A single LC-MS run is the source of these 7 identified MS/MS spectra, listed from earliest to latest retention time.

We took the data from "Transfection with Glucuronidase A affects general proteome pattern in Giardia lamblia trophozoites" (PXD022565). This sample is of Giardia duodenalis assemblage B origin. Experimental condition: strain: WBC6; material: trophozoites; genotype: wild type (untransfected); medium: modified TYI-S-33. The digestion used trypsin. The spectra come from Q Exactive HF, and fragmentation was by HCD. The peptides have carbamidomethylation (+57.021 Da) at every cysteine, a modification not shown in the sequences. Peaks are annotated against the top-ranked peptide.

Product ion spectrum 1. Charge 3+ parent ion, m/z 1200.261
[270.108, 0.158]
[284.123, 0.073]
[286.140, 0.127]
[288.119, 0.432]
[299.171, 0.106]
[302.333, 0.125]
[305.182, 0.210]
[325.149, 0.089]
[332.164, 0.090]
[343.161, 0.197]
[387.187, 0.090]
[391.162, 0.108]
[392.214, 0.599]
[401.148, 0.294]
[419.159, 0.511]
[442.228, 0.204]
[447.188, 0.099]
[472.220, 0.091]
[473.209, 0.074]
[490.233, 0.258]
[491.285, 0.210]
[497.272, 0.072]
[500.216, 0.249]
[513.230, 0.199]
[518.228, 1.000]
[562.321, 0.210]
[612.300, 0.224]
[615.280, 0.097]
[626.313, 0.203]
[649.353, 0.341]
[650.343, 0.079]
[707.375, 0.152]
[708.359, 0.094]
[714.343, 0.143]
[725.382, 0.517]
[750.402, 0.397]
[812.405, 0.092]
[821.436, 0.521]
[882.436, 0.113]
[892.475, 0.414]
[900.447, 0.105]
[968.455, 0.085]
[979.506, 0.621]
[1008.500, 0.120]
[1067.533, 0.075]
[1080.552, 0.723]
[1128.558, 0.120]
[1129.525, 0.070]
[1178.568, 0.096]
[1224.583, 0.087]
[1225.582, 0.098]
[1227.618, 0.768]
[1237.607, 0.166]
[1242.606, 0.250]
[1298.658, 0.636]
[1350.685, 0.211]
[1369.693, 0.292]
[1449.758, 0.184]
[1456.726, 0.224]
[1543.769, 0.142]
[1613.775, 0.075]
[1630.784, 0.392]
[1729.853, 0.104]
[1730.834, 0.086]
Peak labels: y3 at 305.182, y4 at 392.214, y5 at 491.285, y6 at 562.321, y7 at 649.353, y8 at 750.402, y9 at 821.436, y10 at 892.475, y11 at 979.506, y12 at 1080.552, y13 at 1227.618, y14 at 1298.658, y15 at 1369.693, y16 at 1456.726, y17 at 1543.769, y18 at 1630.784, y19 at 1729.853, b3 at 288.119, b4 at 419.159, b5 at 518.228, b6 at 615.280, b7 at 714.343, b9 at 900.447, b11 at 1129.525, b12 at 1242.606, y18-NH3 at 1613.775, b3-H2O at 270.108, b4-H2O at 401.148, b5-H2O at 500.216, b9-H2O at 882.436, b12-H2O at 1224.583, b12-NH3 at 1225.582, a4 at 391.162, a5 at 490.233, internal-PAD at 284.123, internal-TMV at 332.164, internal-NDL at 343.161, internal-VNDL at 442.228, internal-DTMV at 447.188, internal-PVSVN at 497.272, internal-PADTQ at 513.230, internal-PVSVND at 612.300, internal-PADTQL at 626.313
Proposed peptides:
1. ADTMVPVSVNDLPADTQLVSSSAAFTSAATSAVSSAK selected as M+2	0.98
Molecular formula: C152H250N40O58S; Protein match: Cilia- and flagella-associated protein 52 (QR46_2393, A0A132NU91)

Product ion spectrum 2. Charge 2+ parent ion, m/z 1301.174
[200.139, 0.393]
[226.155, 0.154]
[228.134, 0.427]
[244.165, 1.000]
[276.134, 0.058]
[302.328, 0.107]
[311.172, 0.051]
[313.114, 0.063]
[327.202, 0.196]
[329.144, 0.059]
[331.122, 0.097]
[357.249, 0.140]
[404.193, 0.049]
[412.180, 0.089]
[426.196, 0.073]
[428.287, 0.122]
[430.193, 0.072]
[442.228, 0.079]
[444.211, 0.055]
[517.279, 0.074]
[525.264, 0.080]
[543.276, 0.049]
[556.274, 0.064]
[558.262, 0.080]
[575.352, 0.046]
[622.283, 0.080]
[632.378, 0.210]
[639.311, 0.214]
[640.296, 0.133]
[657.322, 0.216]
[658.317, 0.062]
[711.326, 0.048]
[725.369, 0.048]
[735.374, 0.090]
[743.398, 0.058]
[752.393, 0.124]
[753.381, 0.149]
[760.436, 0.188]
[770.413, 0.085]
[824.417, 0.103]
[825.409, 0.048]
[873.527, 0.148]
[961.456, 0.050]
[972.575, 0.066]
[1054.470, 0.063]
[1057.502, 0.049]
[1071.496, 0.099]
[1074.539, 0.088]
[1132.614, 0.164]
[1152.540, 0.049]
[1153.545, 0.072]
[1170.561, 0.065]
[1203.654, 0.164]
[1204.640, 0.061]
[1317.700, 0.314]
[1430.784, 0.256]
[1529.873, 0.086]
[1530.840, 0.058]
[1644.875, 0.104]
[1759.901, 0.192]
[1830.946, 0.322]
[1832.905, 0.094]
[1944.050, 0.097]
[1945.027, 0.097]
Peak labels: y2 at 244.165, y3 at 357.249, y4 at 428.287, y5 at 575.352, y6 at 632.378, y7 at 760.436, y8 at 873.527, y9 at 972.575, y10 at 1132.614, y11 at 1203.654, y12 at 1317.700, y13 at 1430.784, y15 at 1644.875, y16 at 1759.901, y17 at 1830.946, y18 at 1944.050, b2 at 228.134, b3 at 327.202, b4 at 442.228, b5 at 556.274, b6 at 657.322, b7 at 770.413, b10 at 1071.496, b11 at 1170.561, y2-H2O at 226.155, b6-H2O at 639.311, b6-NH3 at 640.296, b7-H2O at 752.393, b7-NH3 at 753.381, b8-NH3 at 824.417, b10-NH3 at 1054.470, b11-H2O at 1152.540, b11-NH3 at 1153.545, a2 at 200.139, internal-GFA at 276.134, internal-VDN at 329.144, internal-QGFA at 404.193, internal-VDNT at 430.193, internal-DNTI at 444.211
Proposed peptides:
1. NIVDNTIADDVLNACVIQGFAIPK selected as M+1	0.99
Molecular formula: C114H186N30O37S; Protein match: 40S ribosomal protein S26 (QR46_3338, A0A132NRH2)

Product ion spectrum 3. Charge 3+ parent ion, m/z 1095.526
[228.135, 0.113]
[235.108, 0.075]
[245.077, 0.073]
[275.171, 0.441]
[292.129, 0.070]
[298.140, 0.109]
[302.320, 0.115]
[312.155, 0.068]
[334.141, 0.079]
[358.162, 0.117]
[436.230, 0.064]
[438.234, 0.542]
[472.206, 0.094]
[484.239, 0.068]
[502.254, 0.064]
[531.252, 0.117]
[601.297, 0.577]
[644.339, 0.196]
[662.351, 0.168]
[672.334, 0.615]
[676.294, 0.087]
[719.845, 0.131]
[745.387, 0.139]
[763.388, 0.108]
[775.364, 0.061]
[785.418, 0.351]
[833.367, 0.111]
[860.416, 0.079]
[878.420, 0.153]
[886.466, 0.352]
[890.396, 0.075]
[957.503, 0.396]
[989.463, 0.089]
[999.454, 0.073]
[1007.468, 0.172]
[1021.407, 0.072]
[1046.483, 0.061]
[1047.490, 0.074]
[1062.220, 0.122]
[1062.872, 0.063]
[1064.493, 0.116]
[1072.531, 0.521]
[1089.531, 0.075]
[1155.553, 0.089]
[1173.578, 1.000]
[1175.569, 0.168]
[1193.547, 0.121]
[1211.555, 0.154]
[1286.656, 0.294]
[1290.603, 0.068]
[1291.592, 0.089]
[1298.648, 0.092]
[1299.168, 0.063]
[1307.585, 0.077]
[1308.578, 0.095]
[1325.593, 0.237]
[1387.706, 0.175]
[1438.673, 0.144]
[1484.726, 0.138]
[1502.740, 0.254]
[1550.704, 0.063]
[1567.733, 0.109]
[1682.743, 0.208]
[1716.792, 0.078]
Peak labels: y3 at 275.171, y4 at 438.234, y5 at 601.297, y6 at 672.334, y7 at 785.418, y8 at 886.466, y9 at 957.503, y10 at 1072.531, y11 at 1173.578, y12 at 1286.656, y13 at 1387.706, y14 at 1502.740, b7 at 662.351, b9 at 878.420, b10 at 1007.468, b11 at 1064.493, b12 at 1211.555, b13 at 1325.593, b14 at 1438.673, b15 at 1567.733, b16 at 1682.743, y14-H2O at 1484.726, b6-H2O at 531.252, b7-H2O at 644.339, b8-H2O at 745.387, b9-H2O at 860.416, b10-H2O at 989.463, b11-H2O at 1046.483, b12-H2O at 1193.547, b13-H2O at 1307.585, b13-NH3 at 1308.578, b15-NH3 at 1550.704, internal-NL at 228.135, internal-FS at 235.108, internal-DE at 245.077, internal-GFS at 292.129, internal-EGF at 334.141, internal-LED at 358.162, internal-NLED at 472.206, b11-H2O iso1 at 1047.490
Proposed peptides:
1. VGFSGTLTDEGFNLEDVDTLTDATLAYYGAK selected as M+1	0.99
Molecular formula: C146H219N33O53

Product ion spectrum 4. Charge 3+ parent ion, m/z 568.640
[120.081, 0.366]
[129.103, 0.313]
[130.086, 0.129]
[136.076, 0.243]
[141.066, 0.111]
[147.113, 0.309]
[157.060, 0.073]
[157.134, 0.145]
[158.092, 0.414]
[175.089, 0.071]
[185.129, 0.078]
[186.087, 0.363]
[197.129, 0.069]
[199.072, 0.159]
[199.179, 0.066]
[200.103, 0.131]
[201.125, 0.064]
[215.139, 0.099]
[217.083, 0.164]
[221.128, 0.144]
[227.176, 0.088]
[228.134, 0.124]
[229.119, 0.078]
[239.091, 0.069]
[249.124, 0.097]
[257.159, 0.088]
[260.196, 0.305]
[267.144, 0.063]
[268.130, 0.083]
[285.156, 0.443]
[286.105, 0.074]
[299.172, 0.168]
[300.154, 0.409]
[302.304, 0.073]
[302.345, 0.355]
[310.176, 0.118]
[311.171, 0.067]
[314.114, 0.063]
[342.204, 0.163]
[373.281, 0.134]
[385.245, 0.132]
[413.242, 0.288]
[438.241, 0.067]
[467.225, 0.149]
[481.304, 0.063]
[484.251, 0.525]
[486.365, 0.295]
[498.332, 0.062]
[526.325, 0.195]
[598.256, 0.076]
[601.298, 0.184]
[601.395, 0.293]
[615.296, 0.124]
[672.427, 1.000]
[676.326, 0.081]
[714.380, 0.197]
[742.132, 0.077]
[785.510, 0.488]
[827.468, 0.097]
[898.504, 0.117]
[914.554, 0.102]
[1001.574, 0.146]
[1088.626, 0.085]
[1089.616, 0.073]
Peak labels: y1 at 147.113, y2 at 260.196, y3 at 373.281, y4 at 486.365, y5 at 601.395, y6 at 672.427, y7 at 785.510, y8 at 914.554, y10 at 1088.626, b2 at 186.087, b3 at 285.156, b5 at 484.251, b6 at 615.296, y1-H2O at 129.103, y1-NH3 at 130.086, b3-H2O at 267.144, b3-NH3 at 268.130, b5-NH3 at 467.225, a2 at 158.092, a3 at 257.159, internal-IA-CO at 157.134, internal-IA at 185.129, internal-SE-H2O at 199.072, internal-LL-CO at 199.179, internal-QA at 200.103, internal-DL-CO at 201.125, internal-SE at 217.083, internal-LL at 227.176, internal-VQ at 228.134, internal-DL at 229.119, internal-AVQ at 299.172, internal-IAD at 300.154, internal-DLL at 342.204, internal-IADL at 413.242
Proposed peptides:
1. NAVQAMSSEIADLLLK selected as M+1	0.99
Molecular formula: C73H127N19O25S; Protein match: Uncharacterized protein (QR46_2653, A0A132NTF8)

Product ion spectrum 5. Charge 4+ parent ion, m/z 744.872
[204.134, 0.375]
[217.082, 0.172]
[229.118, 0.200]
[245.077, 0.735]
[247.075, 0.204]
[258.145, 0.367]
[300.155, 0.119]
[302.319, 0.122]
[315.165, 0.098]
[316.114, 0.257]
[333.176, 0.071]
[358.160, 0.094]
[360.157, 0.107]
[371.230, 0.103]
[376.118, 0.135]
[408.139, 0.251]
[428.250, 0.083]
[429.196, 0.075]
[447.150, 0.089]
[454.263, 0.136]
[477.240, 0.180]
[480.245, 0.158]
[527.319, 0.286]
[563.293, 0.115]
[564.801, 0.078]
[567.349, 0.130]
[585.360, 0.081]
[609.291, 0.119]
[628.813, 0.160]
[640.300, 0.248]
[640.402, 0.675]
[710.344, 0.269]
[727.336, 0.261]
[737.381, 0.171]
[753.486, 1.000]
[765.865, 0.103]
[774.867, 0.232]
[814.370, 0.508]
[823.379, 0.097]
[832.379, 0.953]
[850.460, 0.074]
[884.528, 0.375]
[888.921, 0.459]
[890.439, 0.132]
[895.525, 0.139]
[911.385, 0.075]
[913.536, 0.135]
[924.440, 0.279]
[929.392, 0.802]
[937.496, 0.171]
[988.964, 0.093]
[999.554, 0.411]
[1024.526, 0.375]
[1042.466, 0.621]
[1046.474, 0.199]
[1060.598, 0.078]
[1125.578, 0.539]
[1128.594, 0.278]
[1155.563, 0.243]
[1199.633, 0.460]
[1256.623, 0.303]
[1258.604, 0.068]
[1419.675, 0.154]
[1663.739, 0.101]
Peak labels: y2 at 204.134, y3 at 333.176, y4 at 480.245, y5 at 609.291, y6 at 737.381, y7 at 850.460, y8 at 937.496, y9 at 1024.526, y10 at 1125.578, y10^2 at 563.293, y11 at 1256.623, y11^2 at 628.813, y12 at 1419.675, y12^2 at 710.344, y13^2 at 774.867, y14 at 1663.739, y14^2 at 832.379, y15^2 at 888.921, y16^2 at 924.440, y17^2 at 988.964, y18^2 at 1046.474, b4 at 428.250, b5 at 527.319, b6 at 640.402, b7 at 753.486, b8 at 884.528, b9 at 999.554, b10 at 1128.594, b10^2 at 564.801, b11 at 1199.633, y3-H2O at 315.165, y13-H2O^2 at 765.865, y14-H2O^2 at 823.379, internal-DE-CO at 217.082, internal-EV at 229.118, internal-DE at 245.077, internal-MD at 247.075, internal-KE at 258.145, internal-GIE at 300.155, internal-DEA at 316.114, internal-IDE at 358.160, internal-LMD at 360.157, internal-LKE at 371.230, internal-MDE at 376.118, internal-DEY at 408.139, internal-DEAI at 429.196
Proposed peptides:
1. KGIEVLLMDEAIDEYMTSSLKEFEGK selected as M+1	0.99
Molecular formula: C131H211N29O45S2; Protein match: Heat shock protein HSP 90-alpha (QR46_2446, A0A132NU17)

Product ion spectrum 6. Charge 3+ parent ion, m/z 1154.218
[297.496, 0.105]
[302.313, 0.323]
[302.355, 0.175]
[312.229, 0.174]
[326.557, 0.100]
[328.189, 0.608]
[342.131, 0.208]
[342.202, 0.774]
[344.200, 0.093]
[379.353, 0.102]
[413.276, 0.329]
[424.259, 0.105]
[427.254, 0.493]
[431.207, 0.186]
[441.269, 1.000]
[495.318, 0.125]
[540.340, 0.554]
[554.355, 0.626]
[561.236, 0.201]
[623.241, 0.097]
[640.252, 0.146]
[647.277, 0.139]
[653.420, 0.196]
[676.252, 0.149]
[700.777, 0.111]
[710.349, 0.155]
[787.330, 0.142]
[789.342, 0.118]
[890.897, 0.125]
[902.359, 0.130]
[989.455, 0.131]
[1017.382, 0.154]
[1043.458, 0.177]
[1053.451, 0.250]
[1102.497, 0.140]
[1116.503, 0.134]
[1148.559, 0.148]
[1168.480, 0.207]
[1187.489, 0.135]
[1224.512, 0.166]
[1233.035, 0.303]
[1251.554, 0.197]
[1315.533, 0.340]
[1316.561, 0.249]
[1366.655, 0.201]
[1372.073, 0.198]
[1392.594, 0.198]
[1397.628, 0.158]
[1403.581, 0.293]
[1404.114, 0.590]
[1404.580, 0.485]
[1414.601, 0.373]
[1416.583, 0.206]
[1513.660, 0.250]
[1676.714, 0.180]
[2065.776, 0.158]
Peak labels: y3 at 431.207, y5 at 647.277, y8 at 1053.451, y9 at 1168.480, y10 at 1315.533, y11 at 1414.601, y12 at 1513.660, y13 at 1676.714, y20^2 at 1233.035, y23^2 at 1403.581, b3 at 342.202, b4 at 441.269, b5 at 554.355, b6 at 653.420, y20-NH3^2 at 1224.512, a4 at 413.276, internal-DVLV at 427.254, internal-PEDPSN at 640.252, internal-PSNFDD at 676.252
Proposed peptides:
1. LLDVLVPEDPSNFDDLYVVFDFMQTDM(+15.99)HK selected as M+2	0.90
Molecular formula: C157H232N34O50S2; Protein match: Mitogen-activated protein kinase (QR46_1372, A0A132NX52)

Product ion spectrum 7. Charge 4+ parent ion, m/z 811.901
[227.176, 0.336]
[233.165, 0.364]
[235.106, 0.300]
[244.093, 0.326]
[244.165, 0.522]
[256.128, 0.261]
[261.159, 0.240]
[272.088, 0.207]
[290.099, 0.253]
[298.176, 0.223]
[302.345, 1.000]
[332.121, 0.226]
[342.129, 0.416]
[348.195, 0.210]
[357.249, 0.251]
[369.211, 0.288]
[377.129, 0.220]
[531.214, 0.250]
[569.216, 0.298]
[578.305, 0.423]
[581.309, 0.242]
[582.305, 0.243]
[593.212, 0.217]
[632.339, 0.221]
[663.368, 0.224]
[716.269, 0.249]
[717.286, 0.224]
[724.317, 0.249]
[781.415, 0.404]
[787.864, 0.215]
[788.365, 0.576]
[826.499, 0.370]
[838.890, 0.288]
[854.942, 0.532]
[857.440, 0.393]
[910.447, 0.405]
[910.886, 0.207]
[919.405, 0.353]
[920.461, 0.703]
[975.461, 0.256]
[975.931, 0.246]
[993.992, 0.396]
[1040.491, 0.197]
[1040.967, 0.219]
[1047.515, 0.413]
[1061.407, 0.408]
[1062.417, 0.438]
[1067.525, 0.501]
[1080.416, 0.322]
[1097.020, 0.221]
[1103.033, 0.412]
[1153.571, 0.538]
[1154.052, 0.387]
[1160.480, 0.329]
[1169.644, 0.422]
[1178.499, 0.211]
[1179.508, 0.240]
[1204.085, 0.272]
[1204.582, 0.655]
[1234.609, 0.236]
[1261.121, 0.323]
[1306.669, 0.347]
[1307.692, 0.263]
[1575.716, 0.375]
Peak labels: y6 at 663.368, y8 at 857.440, y11 at 1169.644, y12 at 1306.669, y16^2 at 854.942, y17^2 at 920.461, y18^2 at 993.992, y19^2 at 1067.525, y20^2 at 1103.033, y21^2 at 1153.571, y22^2 at 1204.085, b4 at 377.129, b7 at 724.317, b3-H2O at 244.093, b6-H2O at 593.212, internal-SSD-H2O at 272.088, internal-SSD at 290.099, y22^2 iso1 at 1204.582
Proposed peptides:
1. SSSDSFIITTAFFMASLMHAQLGHSLQSTK selected as M+1	0.90
Molecular formula: C143H223N37O45S2